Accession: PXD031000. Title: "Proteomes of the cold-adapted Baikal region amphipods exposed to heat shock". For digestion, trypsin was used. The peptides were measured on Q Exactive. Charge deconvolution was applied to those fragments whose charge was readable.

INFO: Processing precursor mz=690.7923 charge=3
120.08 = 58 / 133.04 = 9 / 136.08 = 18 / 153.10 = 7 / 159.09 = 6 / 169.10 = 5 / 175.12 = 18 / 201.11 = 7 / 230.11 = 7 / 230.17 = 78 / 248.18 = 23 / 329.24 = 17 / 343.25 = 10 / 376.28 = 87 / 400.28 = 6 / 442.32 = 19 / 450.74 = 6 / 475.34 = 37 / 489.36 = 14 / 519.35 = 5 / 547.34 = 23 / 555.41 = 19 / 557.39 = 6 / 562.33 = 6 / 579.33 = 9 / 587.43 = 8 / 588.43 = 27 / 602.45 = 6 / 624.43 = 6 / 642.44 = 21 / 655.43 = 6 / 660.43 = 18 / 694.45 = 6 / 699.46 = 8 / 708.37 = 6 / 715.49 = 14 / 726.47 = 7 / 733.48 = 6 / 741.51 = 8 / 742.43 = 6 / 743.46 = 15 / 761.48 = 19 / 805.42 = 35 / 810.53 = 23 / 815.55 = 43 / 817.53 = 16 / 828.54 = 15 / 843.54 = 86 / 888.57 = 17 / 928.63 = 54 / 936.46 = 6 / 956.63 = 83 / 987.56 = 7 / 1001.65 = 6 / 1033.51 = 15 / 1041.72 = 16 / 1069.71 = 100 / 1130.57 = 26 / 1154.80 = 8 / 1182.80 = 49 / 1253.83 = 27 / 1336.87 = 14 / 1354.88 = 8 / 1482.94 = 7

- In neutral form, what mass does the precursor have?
  The m/z less the proton mass (1.00728), all multiplied by 3, is 2069.355 Da.

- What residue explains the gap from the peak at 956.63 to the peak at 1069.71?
  Subtraction gives 113.08, which matches the residue mass of leucine or isoleucine (L/I) (113.08).

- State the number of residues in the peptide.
  Residue count: 12.

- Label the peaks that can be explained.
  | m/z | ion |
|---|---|
| 376.28 | y1 +K[TMT6plex] |
| 475.34 | y2 +V |
| 588.43 | y3 +L |
| 817.53 | y5 +TQ |
| 888.57 | y6 +A |
| 1001.65 | y7 +L |
| 587.43 | b1 +[TMT6plex]-K[TMT6plex] |
| 715.49 | b2 +Q |
| 843.54 | b3 +Q |
| 956.63 | b4 +I |
| 1069.71 | b5 +L |
| 1182.80 | b6 +L |
| 1253.83 | b7 +A |
| 1354.88 | b8 +T |
| 1482.94 | b9 +Q |
| 699.46 | y4-NH3 |
| 1336.87 | b8-H2O |
| 815.55 | a3 |
| 928.63 | a4 |
| 1041.72 | a5 |
| 1154.80 | a6 |
| 230.11 | TQ internal |
| 230.17 | intact tag |

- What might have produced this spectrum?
  #1 [TMT6plex]-K[TMT6plex]QQILLATQLVK[TMT6plex] [very strong, 99%]

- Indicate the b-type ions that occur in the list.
  b1, b2, b3, b4, b5, b6, b7, b8 and b9.

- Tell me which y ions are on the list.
  y1, y2, y3, y5, y6 and y7.